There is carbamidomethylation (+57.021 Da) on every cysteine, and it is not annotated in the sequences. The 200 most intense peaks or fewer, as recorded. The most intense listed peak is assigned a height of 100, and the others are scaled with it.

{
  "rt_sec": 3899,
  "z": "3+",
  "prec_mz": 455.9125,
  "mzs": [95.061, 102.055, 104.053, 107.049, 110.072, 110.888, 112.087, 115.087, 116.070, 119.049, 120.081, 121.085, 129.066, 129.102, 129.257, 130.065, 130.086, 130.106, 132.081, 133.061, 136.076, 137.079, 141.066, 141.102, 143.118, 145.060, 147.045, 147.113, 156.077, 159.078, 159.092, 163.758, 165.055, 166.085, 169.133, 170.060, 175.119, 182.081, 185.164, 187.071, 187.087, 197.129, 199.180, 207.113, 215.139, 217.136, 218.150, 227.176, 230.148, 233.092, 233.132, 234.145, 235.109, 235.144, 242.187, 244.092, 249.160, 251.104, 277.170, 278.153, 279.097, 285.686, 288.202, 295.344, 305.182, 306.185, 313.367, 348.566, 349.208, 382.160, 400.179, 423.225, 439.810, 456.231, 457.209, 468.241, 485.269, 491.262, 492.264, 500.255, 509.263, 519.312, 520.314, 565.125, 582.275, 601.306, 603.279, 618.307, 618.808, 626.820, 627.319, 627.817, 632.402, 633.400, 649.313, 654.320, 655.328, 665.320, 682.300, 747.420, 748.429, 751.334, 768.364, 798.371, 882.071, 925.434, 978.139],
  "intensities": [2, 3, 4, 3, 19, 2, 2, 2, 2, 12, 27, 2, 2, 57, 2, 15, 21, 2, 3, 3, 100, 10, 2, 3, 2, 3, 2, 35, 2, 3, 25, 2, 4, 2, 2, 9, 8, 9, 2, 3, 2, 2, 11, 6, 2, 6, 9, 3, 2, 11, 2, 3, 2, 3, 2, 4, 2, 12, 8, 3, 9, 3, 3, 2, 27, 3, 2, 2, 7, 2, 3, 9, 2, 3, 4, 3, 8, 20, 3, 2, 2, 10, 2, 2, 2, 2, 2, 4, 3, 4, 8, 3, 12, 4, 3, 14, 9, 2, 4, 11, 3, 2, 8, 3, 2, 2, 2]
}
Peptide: IKDQLNYWSAK [near certain]
Error: +5.0 ppm | Backbone bonds with an ion: 9 of 10 | Species: Homo sapiens | Order not shown by the fragments: D3-Q4
Explained peaks:
| m/z | ion |
|---|---|
| 147.113 | y1 |
| 218.150 | y2 |
| 305.182 | y3 |
| 491.262 | y4 |
| 654.320 | y5 |
| 768.364 | y6 |
| 626.820 | y10(2+) |
| 242.187 | b2 |
| 485.269 | b4 |
| 129.102 | y1-H2O |
| 130.086 | y1-NH3 |
| 751.334 | y6-NH3 |
| 618.307 | y10-NH3(2+) |
| 468.241 | b4-NH3 |
| 601.306 | b10-H2O(2+) |
| 141.066 | internal SA-H2O |
| 159.078 | internal SA |
| 244.092 | internal DQ |
| 136.076 | Y immonium |
| 159.092 | W immonium |
| 137.079 | Y immonium isotope |
| 306.185 | y3 isotope |
| 492.264 | y4 isotope |
| 618.808 | y10-NH3(2+) isotope |
| 655.328 | y5 isotope |

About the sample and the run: The sample was prepared from Homo sapiens. Sample details: material: peripheral blood mononuclear cell nuclear extract; treatment: none (nuclear proteome); extract: nuclear extract, FASP digest; method: label-free, SAX fractionation; fraction: SAX pH 5. Enzyme used for proteolysis: trypsin. Fragmentation: HCD.